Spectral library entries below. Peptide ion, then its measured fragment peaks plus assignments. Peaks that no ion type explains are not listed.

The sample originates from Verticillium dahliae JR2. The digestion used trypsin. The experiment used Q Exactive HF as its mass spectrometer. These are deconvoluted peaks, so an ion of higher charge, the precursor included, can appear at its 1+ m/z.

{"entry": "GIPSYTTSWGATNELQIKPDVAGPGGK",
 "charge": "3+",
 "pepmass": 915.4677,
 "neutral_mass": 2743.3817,
 "peak_mz": [204.135,212.102,223.108,242.150,244.093,251.102,261.157,265.118,330.144,345.141,348.155,358.209,415.231,449.203,486.268,511.284,550.249,585.339,637.285,700.359,779.402,797.416,925.510,961.002,1004.511,1014.518,1038.595,1149.633,1166.659,1230.616,1279.735,1408.781,1522.817,1623.869,1694.900,1751.930,1938.005,2025.039,2109.054,2126.087,2227.137,2390.183,2477.223,2556.256,2574.281],
 "y": [35,13,15,31,15,16,16,36,250,33,191,193,310,134,165,14,58,150,38,27,42,1000,508,15,15,39,293,87,221,13,223,54,106,162,95,715,304,383,29,377,409,185,132,26,266],
 "assignment": ["y2","internal GPG","internal SY-CO","internal LQ","internal NE","internal SY","y3","internal YT","internal PSY-H2O","internal TNE","internal PSY","y4","y5","internal PSYT","y6","y11-NH3++","internal PSYTT","y7","internal PSYTTS","y8","y9-H2O","y9","y10","y19-NH3++","y20-NH3++","b19-NH3++","y11","y12-NH3","y12","y24-NH3++","y13","y14","y15","y16","y17","y18","y19","y20","y21-NH3","y21","y22","y23","y24","y25-H2O","y25"]}
Reliability: 99%

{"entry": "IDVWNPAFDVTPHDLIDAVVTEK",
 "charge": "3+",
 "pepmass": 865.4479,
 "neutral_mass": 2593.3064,
 "peak_mz": [201.124,212.104,229.118,235.120,253.093,276.156,283.140,286.156,300.191,301.131,316.165,328.189,377.204,400.195,401.182,431.192,476.270,514.268,530.260,575.340,611.279,620.335,628.302,631.308,646.376,761.400,874.482,899.974,935.491,987.562,1041.026,1051.522,1102.612,1239.648,1318.684,1336.711,1437.771,1536.807,1651.828,1967.013],
 "y": [262,85,505,79,99,50,101,174,55,238,87,358,331,100,45,412,152,168,193,46,51,80,161,146,215,162,123,80,89,111,111,99,162,118,40,1000,297,91,110,851],
 "assignment": ["a2","internal NP","b2","internal PH","internal HD","y2","internal NPA","internal VW","a3","internal WN","internal PAF","b3","y3","internal VWN","internal DVW","internal PAFD","y4","b4","internal PAFDV","y5","b5-NH3","y11++","b5","internal PAFDVT","y6","y7","y8","y16++","y17++","y9","y19++","b19-NH3++","y10","y11","y12-H2O","y12","y13","y14","y15","y18"]}
Reliability: 90%

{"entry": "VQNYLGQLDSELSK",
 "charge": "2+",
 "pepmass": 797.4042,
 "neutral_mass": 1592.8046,
 "peak_mz": [129.103,136.076,147.113,211.108,228.135,234.145,342.179,347.230,391.199,477.250,505.250,563.305,675.359,678.326,791.420,976.497,1013.495,1089.568,1366.672],
 "y": [337,1000,118,124,756,94,372,101,92,87,73,133,108,113,121,933,257,493,454],
 "assignment": ["y1-H2O","Imm-Y","y1","b2-NH3","b2","y2","b3","y3","internal NYL","a4","b4","y5","b6","y6","y7","y9","b9-H2O","y10","y12"]}
Reliability: 90%

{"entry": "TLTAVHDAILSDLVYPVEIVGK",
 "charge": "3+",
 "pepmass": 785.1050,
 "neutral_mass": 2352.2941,
 "peak_mz": [187.144,197.129,201.125,204.134,213.159,215.140,298.141,298.176,303.202,316.151,326.172,360.190,371.230,416.288,439.257,452.759,489.235,509.295,518.298,538.328,545.327,619.326,644.401,738.386,741.452,791.406,809.417,904.514,922.499,1003.584,1035.575,1219.633,1237.644,1350.720,1449.785],
 "y": [176,50,42,106,26,133,40,26,84,100,268,21,96,91,213,48,137,30,32,102,110,49,23,69,739,40,346,1000,744,268,91,110,755,87,89],
 "assignment": ["a2","b2-H2O","internal LS","y2","internal LV","b2","internal LSD-H2O","b3-H2O","y3","internal LSD","internal PVE","internal VYP","y7++","y4","internal PVEI","y8++","internal YPVE","b10-H2O++","b10++","internal PVEIV","y5","b12++","y6","b7","y7","b8-H2O","b8","y8","b9","y9","b10","b12-H2O","b12","b13","b14"]}
Reliability: 99%

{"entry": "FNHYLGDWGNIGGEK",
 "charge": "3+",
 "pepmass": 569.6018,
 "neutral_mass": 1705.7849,
 "peak_mz": [120.081,129.102,130.066,130.087,136.076,147.113,159.092,172.072,187.087,200.140,228.135,252.108,258.145,273.134,276.154,301.130,333.175,381.166,382.154,390.198,399.178,415.172,485.280,503.286,528.255,534.248,562.241,600.298,617.326,657.320,674.347,830.338,843.394,847.374,860.422,1032.482],
 "y": [321,225,422,164,382,196,1000,43,85,34,37,84,104,52,33,103,155,112,54,683,481,35,36,305,25,102,199,44,221,127,863,37,33,285,106,39],
 "assignment": ["Imm-F","y1-H2O","y2-NH3++","y1-NH3","Imm-Y","y1","Imm-W","internal GN","y4-NH3++","internal NI-CO","internal NI","internal NH","y2-H2O","internal HY-CO","y2","internal HY","y3","b3-H2O","b3-NH3","y4","b3","internal NHY","y5-H2O","y5","internal NHYL","a4","b4","y6-NH3","y6","b5-H2O","y7","b7-NH3","y8-NH3","b7","y8","y10"]}
Reliability: 99%

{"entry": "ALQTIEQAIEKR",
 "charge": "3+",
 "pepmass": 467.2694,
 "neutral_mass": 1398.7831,
 "peak_mz": [101.072,102.055,157.134,158.092,175.119,185.129,187.144,197.129,212.104,215.139,230.114,240.097,242.150,243.134,258.109,303.214,313.186,364.209,371.194,396.223,414.241,432.257,437.243,442.233,493.783,544.302,545.342,616.377,727.406,744.440,838.442,855.467,873.478,986.566,1087.608,1197.655],
 "y": [260,28,1000,23,400,238,626,92,148,183,83,94,92,43,69,393,35,44,32,30,23,244,22,25,40,99,307,492,41,328,31,195,696,226,91,334],
 "assignment": ["Imm-Q","Imm-E","a2","y1-NH3","y1","b2","internal TI-CO","internal TI-H2O","internal QT-H2O","internal TI","internal QT","internal EQ-H2O","internal LQ","internal IE","internal EQ","y2","b3","y6-NH3++","internal IEQ","b4-H2O","b4","y3","y7++","internal IEQA","y8++","y9++","y4","y5","y6-NH3","y6","b8-NH3","b8","y7","y8","y9","y10-H2O"]}
Reliability: 99%